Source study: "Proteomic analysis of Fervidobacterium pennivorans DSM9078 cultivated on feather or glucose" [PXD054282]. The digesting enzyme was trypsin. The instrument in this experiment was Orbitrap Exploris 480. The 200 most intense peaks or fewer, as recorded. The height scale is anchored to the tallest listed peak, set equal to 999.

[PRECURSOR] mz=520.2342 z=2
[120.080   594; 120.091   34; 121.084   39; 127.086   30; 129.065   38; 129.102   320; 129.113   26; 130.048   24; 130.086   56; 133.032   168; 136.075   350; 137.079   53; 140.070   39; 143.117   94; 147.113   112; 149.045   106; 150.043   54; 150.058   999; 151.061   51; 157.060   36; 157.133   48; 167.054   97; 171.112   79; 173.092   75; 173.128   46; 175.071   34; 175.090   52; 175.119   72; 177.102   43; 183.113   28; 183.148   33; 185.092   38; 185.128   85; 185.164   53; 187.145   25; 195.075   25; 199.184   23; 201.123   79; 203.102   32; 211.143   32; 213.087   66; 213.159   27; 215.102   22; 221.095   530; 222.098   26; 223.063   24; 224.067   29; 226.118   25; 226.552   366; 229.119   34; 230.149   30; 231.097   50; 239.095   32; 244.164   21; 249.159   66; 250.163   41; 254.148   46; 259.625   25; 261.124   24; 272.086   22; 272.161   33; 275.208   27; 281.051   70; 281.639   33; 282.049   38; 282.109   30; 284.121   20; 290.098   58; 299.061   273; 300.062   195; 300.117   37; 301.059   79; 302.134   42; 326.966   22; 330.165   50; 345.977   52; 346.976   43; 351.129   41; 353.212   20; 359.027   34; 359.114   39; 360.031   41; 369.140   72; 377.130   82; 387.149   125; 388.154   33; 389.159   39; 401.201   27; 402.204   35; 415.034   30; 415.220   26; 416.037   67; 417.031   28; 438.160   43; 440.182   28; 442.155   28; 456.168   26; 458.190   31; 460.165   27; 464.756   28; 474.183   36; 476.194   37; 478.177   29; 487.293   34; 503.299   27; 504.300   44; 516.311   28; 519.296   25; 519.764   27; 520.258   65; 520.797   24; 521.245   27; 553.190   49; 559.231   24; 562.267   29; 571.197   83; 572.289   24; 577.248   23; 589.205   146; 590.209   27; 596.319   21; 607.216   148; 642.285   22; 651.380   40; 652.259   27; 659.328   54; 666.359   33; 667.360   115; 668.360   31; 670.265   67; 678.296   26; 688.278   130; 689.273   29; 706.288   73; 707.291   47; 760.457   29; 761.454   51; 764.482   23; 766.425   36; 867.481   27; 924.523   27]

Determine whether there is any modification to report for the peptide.
None.

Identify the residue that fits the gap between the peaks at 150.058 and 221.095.
Difference 71.037, in line with alanine (A) (residue mass 71.037).

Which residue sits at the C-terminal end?
Methionine, i.e. M.

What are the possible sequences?
ETSSSDVIAM (near certain)

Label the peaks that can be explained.
150.06 -> y1, 151.06 -> y1 isotope, 203.10 -> a2, 213.09 -> b2-H2O, 221.10 -> y2, 222.10 -> y2 isotope, 231.10 -> b2, 272.09 -> internal SSD-H2O, 284.12 -> internal SDV-H2O, 290.10 -> internal SSD, 300.12 -> b3-H2O, 302.13 -> internal SDV, 377.13 -> internal SSSD, 387.15 -> b4-H2O, 388.15 -> b4-H2O isotope, 415.22 -> internal SDVI, 474.18 -> b5-H2O, 589.21 -> b6-H2O, 590.21 -> b6-H2O isotope, 607.22 -> b6, 678.30 -> a7, 688.28 -> b7-H2O, 706.29 -> b7, 707.29 -> b7 isotope

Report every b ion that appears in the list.
b2, b6 and b7.

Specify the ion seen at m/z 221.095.
You are looking at y2 at m/z 221.095, which corresponds to the last 2 residues (AM), charge 1+.

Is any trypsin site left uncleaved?
No, none.

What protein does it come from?
ABC-type dipeptide transport system, periplasmic component (Ferpe_1837, H9UEE5), residues 52 to 61.